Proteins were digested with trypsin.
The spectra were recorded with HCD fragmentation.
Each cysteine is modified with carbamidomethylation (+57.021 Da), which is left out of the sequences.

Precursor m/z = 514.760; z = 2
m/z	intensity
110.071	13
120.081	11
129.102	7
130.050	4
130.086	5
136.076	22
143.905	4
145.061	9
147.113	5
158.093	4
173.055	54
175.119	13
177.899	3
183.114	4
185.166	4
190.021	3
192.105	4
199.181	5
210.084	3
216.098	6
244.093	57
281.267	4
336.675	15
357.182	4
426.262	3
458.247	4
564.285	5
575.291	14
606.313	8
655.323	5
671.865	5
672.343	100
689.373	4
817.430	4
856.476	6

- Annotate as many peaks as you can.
  y1 = 175.12, y6 = 575.29, y7 = 672.34, y7 2+ = 336.68, b1 = 173.06, b2 = 244.09, y1-NH3 = 158.09, y7-NH3 = 655.32, a1 = 145.06, a2 = 216.10

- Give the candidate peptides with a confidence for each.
  (+43.01)-EALPGSGQAR
Confidence: 90%

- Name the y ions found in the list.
  y1, y6 and y7.